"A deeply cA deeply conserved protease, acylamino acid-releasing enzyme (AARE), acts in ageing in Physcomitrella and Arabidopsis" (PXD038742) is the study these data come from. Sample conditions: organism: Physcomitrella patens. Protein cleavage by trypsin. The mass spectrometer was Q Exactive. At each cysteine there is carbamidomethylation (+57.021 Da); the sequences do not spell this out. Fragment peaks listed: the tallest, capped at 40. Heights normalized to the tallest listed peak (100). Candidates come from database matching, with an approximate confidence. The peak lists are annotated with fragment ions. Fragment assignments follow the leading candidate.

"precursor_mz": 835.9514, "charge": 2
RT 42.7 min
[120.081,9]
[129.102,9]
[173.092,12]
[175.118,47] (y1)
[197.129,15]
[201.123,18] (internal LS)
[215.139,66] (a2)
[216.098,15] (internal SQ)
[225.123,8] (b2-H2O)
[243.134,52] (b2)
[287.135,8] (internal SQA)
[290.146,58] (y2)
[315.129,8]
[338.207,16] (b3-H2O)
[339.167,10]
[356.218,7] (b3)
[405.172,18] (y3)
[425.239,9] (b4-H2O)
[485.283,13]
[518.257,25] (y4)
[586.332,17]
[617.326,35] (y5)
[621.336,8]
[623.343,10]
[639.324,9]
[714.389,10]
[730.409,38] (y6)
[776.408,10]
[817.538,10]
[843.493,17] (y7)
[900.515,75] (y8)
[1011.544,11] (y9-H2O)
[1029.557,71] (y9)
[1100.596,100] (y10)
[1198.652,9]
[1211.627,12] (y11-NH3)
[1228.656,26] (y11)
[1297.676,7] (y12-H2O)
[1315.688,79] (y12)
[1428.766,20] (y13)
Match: EILSQAEGLIVIDDR
Conf.: confident
Mods: none; Calculated mass: 1669.8887 Da; Precursor error: -0.3 ppm; Bonds covered: 13 of 14; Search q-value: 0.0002; Neutral mass: 1669.888 Da